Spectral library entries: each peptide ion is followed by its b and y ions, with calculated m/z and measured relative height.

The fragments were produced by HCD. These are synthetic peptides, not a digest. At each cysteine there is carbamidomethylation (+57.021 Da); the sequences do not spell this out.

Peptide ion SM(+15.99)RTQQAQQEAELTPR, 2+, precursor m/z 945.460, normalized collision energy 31
175.1190 260 y1
272.1717 858 y2
373.2194 491 y3
486.3035 999 y4
615.3461 241 y5
686.3832 856 y6
815.4258 268 y7
819.3777 249 b7
828.4266 175 y14 2+
943.4843 379 y8
947.4363 157 b8
1071.5430 416 y9
1142.5801 520 y10
1204.5375 260 b10
1270.6385 305 y11
1398.6971 333 y12
1499.7449 288 y13

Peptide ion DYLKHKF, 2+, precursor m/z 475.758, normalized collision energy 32
166.0863 482 y1
279.0975 909 b2
280.1712 27 y4 2+
294.1812 619 y2
336.7132 332 y5 2+
392.1816 120 b3
393.2189 983 b6 2+
418.2449 711 y6 2+
431.2401 999 y3
520.2766 23 b4
559.3351 732 y4
657.3355 77 b5
672.4191 828 y5
785.4304 80 b6
835.4825 33 y6

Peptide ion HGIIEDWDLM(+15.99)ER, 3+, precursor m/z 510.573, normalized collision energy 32
175.1190 176 y1
195.0876 347 b2
282.6441 114 y4 2+
304.1616 164 y2
308.1717 578 b3
340.1576 16 y5 2+
421.2558 579 b4
426.2060 11 b7 2+
433.1973 31 y6 2+
451.1969 449 y3
550.2984 361 b5
564.2810 661 y4
665.3253 999 b6
679.3079 837 y5
851.4046 46 b7
865.3873 76 y6
966.4316 160 b8
980.4142 46 y7

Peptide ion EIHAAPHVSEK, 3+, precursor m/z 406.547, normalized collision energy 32
147.1128 634 y1
243.1339 46 b2
261.6372 16 b5 2+
276.1554 194 y2
300.1610 258 y5 2+
348.6874 828 y6 2+
363.1874 999 y3
378.6930 163 b7 2+
380.1928 213 b3
384.2060 126 y7 2+
419.7245 164 y8 2+
428.2272 15 b8 2+
451.2299 97 b4
462.2558 775 y4
471.7432 42 b9 2+
488.2540 420 y9 2+
522.2671 250 b5
536.2645 39 b10 2+
599.3148 326 y5
619.3198 54 b6
696.3675 482 y6
756.3787 43 b7
767.4046 152 y7
838.4418 174 y8

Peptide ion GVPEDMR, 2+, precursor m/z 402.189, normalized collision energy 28
157.0972 70 b2
175.1190 51 y1
306.1594 204 y2
324.1445 999 y5 2+
421.1864 120 y3
550.2289 207 y4
647.2817 375 y5

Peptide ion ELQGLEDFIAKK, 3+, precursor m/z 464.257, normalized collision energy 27
147.1128 66 y1
230.1681 5 y4 2+
243.1339 66 b2
275.2078 45 y2
303.7023 53 y5 2+
346.2449 123 y3
361.2158 51 y6 2+
425.7371 189 y7 2+
428.2140 9 b4
459.3289 77 y4
482.2791 102 y8 2+
510.7899 999 y9 2+
541.2980 6 b5
574.8192 196 y10 2+
606.3973 106 y5
631.3611 23 y11 2+
721.4243 145 y6
785.3676 9 b7
850.4669 182 y7
963.5510 6 y8
1020.5724 18 y9

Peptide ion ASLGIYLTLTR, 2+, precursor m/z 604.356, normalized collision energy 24
159.0764 84 b2
276.1666 45 y2
329.1819 170 b4
389.2507 82 y3
442.2660 175 b5
490.2984 209 y4
525.3213 207 y9 2+
603.3824 219 y5
605.3293 53 b6
766.4457 999 y6
879.5298 231 y7
936.5513 728 y8
1049.6354 75 y9

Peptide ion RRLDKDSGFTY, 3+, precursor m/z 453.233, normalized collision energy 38
157.1084 40 b2 2+
182.0812 999 y1
271.1639 650 b4 2+
283.1288 300 y2
313.2095 51 b2
335.2114 84 b5 2+
392.7249 540 b6 2+
426.2935 34 b3
436.2408 55 b7 2+
464.7516 627 b8 2+
538.2858 494 b9 2+
541.3205 372 b4
588.8096 121 b10 2+
784.4424 20 b6
928.4959 74 b8